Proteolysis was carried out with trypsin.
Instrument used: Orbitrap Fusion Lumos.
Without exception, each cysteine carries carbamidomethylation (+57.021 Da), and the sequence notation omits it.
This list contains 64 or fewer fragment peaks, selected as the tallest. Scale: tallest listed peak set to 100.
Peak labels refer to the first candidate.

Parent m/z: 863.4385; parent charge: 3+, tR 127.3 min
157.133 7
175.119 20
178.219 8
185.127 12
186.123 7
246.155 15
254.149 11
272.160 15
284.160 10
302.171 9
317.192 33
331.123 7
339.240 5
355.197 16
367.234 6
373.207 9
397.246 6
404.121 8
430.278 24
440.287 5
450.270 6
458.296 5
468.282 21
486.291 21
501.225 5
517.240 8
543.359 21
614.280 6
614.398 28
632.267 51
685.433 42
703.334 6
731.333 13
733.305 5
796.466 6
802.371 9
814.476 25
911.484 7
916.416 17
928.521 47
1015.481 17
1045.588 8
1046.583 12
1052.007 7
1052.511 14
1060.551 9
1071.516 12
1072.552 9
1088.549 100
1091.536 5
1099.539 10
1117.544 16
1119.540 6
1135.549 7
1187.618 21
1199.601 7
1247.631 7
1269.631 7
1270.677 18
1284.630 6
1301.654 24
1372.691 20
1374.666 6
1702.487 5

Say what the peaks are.
y1+ 175.12, y2+ 246.16, y3+ 317.19, y4+ 430.28, y5+ 543.36, y6+ 614.40, y7+ 685.43, y8+ 814.48, y9+ 928.52, y10+ 1088.55, y11+ 1187.62, y12+ 1301.65, y13+ 1372.69, y21++ 1052.01, b2+ 185.13, b3+ 272.16, b5+ 486.29, b12+ 1117.54, y8-H2O+ 796.47, y9-NH3+ 911.48, y10-NH3+ 1071.52, y12-NH3+ 1284.63, b3-H2O+ 254.15, b4-H2O+ 367.23, b5-H2O+ 468.28, b12-H2O+ 1099.54, b14-H2O+ 1269.63, a2+ 157.13, a5+ 458.30, int(SLT-H2O) 284.16, int(SLT) 302.17, int(SGAD) 331.12, int(ASLT) 373.21, int(CNE) 404.12, int(PGFSGA) 517.24, y21++ 13C 1052.51

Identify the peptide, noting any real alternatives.
1. LASLTPGFSGADVANVCNEAALIAAR [0.99]